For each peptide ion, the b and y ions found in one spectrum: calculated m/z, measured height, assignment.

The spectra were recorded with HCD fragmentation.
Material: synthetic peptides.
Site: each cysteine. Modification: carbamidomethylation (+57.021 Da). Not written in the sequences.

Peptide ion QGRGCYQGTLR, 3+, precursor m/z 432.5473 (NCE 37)
```text
175.119;61 y1
200.109;5 b4^2
288.203;19 y2
389.251;12 y3
399.210;49 b4
446.272;100 y4
559.241;16 b5
574.331;26 y5
584.288;12 y10^2
722.304;14 b6
737.394;4 y6
954.446;2 y8
```

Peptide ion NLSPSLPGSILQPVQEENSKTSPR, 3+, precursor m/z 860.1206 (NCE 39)
```text
175.119;12 y1
228.134;98 b2
272.172;15 y2
315.166;22 b3
338.193;8 y6^2
359.204;14 y3
412.219;2 b4
460.251;15 y4
499.251;1 b5
588.346;5 y5
675.378;11 y6
686.347;7 y12^2
750.376;1 y13^2
789.421;25 y7
918.464;17 y8
984.013;3 y18^2
1047.506;18 y9
1175.565;19 y10
1274.634;9 y11
1371.686;100 y12
1499.745;13 y13
1612.829;12 y14
1967.019;2 y18
```

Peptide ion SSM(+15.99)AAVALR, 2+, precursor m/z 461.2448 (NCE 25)
```text
175.071;14 b2
175.119;10 y1
288.203;7 y2
322.107;19 b3
359.240;34 y3
374.213;63 y7^2
393.144;15 b4
417.729;18 y8^2
458.309;54 y4
464.181;12 b5
529.346;70 y5
563.249;4 b6
600.383;100 y6
634.286;2 b7
747.418;25 y7
```

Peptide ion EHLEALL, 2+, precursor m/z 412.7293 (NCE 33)
```text
132.102;100 y1
245.186;9 y2
267.109;75 b2
380.193;53 b3
509.235;50 b4
580.273;80 b5
693.357;14 b6
```